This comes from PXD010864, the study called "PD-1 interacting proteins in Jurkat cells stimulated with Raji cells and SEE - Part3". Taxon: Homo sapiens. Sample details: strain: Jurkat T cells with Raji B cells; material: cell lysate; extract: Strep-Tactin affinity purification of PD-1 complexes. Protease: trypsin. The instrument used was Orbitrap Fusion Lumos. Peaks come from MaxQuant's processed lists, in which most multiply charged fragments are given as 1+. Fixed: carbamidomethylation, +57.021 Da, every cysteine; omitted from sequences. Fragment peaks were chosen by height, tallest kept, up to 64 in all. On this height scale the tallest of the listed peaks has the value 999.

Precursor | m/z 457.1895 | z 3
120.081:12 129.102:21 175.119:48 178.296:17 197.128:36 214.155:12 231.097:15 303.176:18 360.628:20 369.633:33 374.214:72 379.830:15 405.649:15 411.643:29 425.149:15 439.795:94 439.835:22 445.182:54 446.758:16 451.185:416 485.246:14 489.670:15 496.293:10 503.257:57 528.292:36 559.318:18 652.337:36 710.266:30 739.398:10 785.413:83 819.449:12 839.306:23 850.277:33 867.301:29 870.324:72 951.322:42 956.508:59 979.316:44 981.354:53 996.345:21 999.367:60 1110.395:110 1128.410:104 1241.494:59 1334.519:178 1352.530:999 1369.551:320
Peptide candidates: {"QLEEAEEEAQR + a calcium ion in place of two protons (+37.947 Da) (site open)": "highly likely"}
From protein: Myosin-9 (MYH9, P35579) | Protein positions: 1878-1888 | Organism: Homo sapiens | Measured neutral mass: 1368.547 Da
Assignments: y1 at 175.119 | a2 at 214.155 | y2 at 303.176 | y3 at 374.214 | precursor-H2O+++ at 451.185 | y4-H2O at 485.246 | y4 at 503.257 | a7 at 839.306 | b7-NH3 at 850.277 | b7 at 867.301 | y7 at 870.324 | b8-NH3 at 979.316 | y8-H2O at 981.354 | b8 at 996.345 | y8 at 999.367 | y9-H2O at 1110.395 | y9 at 1128.410 | y10 at 1241.494 | precursor at 1369.551